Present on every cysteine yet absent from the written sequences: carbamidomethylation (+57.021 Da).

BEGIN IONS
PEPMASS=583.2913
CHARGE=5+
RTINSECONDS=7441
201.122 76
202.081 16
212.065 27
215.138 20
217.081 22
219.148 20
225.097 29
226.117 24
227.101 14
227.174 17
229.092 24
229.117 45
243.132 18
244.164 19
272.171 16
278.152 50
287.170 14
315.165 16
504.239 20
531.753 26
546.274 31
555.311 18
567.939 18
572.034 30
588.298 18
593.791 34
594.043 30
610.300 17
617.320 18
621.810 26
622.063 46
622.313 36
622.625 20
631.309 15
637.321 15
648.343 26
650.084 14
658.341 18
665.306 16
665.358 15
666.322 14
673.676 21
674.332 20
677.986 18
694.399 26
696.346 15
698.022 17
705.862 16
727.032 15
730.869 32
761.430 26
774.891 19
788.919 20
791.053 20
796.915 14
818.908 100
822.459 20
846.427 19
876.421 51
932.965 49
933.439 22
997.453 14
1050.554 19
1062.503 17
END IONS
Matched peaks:
ion	m/z
y(2) +MK	278.152
y(10)^2	610.300
y(11)^2 +Q	674.332
y(12)^2 +L	730.869
y(20)^3	791.053
b(2) +NN	229.092
b(2)-17	212.065
b(14)-17^2	774.891
Peptide: NNSLLSHESEVNKLQEEGDRLIEMK
How sure: 90%
Competing matches: n/a
Mods: none
Molecular formula: C121H202N36O45S
Precursor mass error: -4.9 ppm
Intensity explained: 13%
Bond coverage: 6 of 24
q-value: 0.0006
Protein match: Envoplakin a (evpla, A0A671YGU6)
Neutral mass: 2911.420 Da

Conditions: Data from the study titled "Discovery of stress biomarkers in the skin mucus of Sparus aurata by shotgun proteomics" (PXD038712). Sampled organism(s): Sparus aurata. Enzymatic digestion was performed using trypsin. Mass spectrometer: Q Exactive.